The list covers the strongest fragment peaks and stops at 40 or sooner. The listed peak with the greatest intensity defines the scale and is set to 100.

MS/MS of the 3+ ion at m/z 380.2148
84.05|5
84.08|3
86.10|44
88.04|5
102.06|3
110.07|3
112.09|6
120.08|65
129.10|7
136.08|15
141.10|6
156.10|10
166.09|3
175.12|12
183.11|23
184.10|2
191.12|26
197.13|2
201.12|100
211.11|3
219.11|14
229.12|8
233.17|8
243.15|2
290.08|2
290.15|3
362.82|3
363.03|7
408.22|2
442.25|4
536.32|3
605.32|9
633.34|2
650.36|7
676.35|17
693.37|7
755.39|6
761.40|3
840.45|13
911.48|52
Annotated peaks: 166.09 is y1 +F | 408.22 is y4 +GKG | 536.32 is y5 +K | 650.36 is y6 +N | 229.12 is b2 +EV | 211.11 is b2-H2O | 102.06 is a1 | 201.12 is a2 | 243.15 is internal NK | 84.05 is imm E-H2O | 84.08 is imm K-NH3 | 86.10 is imm L/I | 120.08 is imm F
Suggested sequence: EVFINKGKGF
Estimated probability: 99%
Modifications: none | Molecular formula: C54H83N13O14 | Calculated mass: 1137.6182 Da | Precursor mass error: +3.8 ppm | Matched intensity: 48% | Bond coverage: 5 of 9 | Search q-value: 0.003 | Residues whose order the peaks leave open: E1-V2, F3-I4, G7-G9

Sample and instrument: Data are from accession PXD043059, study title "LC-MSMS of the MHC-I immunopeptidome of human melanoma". The sample material stems from Homo sapiens. Conditions of this sample: extract: MHC class I immunoprecipitated peptides. Sample preparation did not include digestion with a protease. These spectra were measured on orbitrap.